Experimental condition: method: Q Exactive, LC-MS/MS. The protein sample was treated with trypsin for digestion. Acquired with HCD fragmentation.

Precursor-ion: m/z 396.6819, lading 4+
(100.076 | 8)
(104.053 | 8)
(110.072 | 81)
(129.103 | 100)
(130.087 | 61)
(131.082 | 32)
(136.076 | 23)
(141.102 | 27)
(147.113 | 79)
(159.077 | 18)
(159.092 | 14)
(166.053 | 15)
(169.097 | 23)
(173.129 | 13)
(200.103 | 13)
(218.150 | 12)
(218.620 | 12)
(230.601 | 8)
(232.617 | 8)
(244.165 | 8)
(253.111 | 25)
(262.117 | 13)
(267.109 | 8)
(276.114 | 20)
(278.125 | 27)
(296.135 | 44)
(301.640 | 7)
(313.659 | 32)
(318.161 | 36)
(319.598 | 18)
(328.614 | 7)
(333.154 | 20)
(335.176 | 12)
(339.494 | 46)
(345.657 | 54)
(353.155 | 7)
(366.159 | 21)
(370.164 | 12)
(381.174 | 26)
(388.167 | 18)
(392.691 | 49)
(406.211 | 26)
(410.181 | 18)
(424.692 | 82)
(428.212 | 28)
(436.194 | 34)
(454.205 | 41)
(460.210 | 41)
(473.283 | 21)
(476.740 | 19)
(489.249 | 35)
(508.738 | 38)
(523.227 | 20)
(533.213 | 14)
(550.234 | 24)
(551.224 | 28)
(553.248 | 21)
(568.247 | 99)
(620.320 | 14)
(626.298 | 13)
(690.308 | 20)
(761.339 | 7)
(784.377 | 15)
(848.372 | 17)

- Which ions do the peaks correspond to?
  y1 +K at 147.113 | y3 +GM at 335.176 | y4 +A at 406.211 | y5 +M[Oxidation] at 553.248 | y6 +H at 690.308 | y6 2+ at 345.657 | y7 +A at 761.339 | y7 2+ at 381.174 | y8 +S at 848.372 | y8 2+ at 424.692 | y9 2+ +A at 460.210 | y10 2+ +P at 508.738 | y10 3+ at 339.494 | b2 +SA at 159.077 | b3 +H at 296.135 | b4 +G at 353.155 | b5 +T at 454.205 | b6 +N at 568.247 | b7 2+ +P at 333.154 | b14 3+ at 436.194 | y1-H2O at 129.103 | y1-NH3 at 130.087 | y5-CH4SO at 489.249 | y6-CH4SO 2+ at 313.659 | y8-CH4SO at 784.377 | y8-CH4SO 2+ at 392.691 | y9-CH4SO 2+ at 428.212 | y10-CH4SO 2+ at 476.740 | b3-H2O at 278.125 | b6-H2O at 550.234 | b6-NH3 at 551.224 | b6-NH3 2+ at 276.114 | a2 at 131.082 | int. PA-CO at 141.102 | int. PA at 169.097 | int. HGTN at 410.181 | immonium M at 104.053 | immonium H at 110.072

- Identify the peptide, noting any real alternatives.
  #1 SAHGTNPASAHM[Oxidation]AGMK, 0.98

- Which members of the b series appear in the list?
  b2, b3, b4, b5, b6, b7 and b14.

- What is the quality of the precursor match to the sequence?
  Theoretical m/z 396.6818; mass error +0.3 ppm.

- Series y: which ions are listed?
  y1, y3, y4, y5, y6, y7, y8, y9 and y10.